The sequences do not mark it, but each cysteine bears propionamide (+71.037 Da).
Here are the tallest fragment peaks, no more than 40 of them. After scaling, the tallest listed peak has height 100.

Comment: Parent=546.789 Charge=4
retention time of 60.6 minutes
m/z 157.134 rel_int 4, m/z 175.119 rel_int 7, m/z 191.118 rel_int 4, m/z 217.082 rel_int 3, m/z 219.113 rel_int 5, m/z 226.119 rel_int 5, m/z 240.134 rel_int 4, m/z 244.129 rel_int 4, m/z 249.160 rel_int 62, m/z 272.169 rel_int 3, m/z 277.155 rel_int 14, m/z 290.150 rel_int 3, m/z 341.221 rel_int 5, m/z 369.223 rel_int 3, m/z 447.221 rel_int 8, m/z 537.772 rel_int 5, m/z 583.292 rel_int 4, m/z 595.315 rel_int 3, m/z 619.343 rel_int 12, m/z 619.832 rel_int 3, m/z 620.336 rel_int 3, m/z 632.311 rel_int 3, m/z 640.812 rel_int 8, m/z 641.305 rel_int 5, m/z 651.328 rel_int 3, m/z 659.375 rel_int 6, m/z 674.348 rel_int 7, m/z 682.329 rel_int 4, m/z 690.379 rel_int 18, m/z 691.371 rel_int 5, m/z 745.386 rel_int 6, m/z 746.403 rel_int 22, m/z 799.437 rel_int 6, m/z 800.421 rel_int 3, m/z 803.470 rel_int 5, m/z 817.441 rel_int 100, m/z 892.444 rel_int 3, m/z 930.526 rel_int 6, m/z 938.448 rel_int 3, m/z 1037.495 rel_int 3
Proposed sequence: DKTDEVHLLNDTLASEQKK [90%]
Theoretical neutral mass: 2183.1070 Da
Explained intensity: 16%
Bonds covered: 6 of 18
Protein: A-kinase anchor protein 9 (AKAP9, Q99996)
Location: 3198-3216
Taxon: Homo sapiens
Order taken from the database: D1-K2, T3-N10, S15-K19
Ion assignments:
m/z 157.134 rel_int 4 ann ?, m/z 175.119 rel_int 7 ann ?, m/z 191.118 rel_int 4 ann ?, m/z 217.082 rel_int 3 ann ?, m/z 219.113 rel_int 5 ann ?, m/z 226.119 rel_int 5 ann b2-H2O, m/z 240.134 rel_int 4 ann ?, m/z 244.129 rel_int 4 ann b2, m/z 249.160 rel_int 62 ann ?, m/z 272.169 rel_int 3 ann ?, m/z 277.155 rel_int 14 ann ?, m/z 290.150 rel_int 3 ann ?, m/z 341.221 rel_int 5 ann ?, m/z 369.223 rel_int 3 ann ?, m/z 447.221 rel_int 8 ann ?, m/z 537.772 rel_int 5 ann ?, m/z 583.292 rel_int 4 ann b10 2+, m/z 595.315 rel_int 3 ann ?, m/z 619.343 rel_int 12 ann y5, m/z 619.832 rel_int 3 ann ?, m/z 620.336 rel_int 3 ann ?, m/z 632.311 rel_int 3 ann ?, m/z 640.812 rel_int 8 ann b11 2+, m/z 641.305 rel_int 5 ann ?, m/z 651.328 rel_int 3 ann ?, m/z 659.375 rel_int 6 ann ?, m/z 674.348 rel_int 7 ann ?, m/z 682.329 rel_int 4 ann b12-H2O 2+, m/z 690.379 rel_int 18 ann y6, m/z 691.371 rel_int 5 ann ?, m/z 745.386 rel_int 6 ann ?, m/z 746.403 rel_int 22 ann ?, m/z 799.437 rel_int 6 ann ?, m/z 800.421 rel_int 3 ann ?, m/z 803.470 rel_int 5 ann y7, m/z 817.441 rel_int 100 ann ?, m/z 892.444 rel_int 3 ann ?, m/z 930.526 rel_int 6 ann ?, m/z 938.448 rel_int 3 ann ?, m/z 1037.495 rel_int 3 ann ?

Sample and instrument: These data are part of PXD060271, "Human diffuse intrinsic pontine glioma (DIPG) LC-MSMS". organism=Homo sapiens. The peptides come from proteins digested with trypsin. Instrument and fragmentation method: Q Exactive HF, HCD.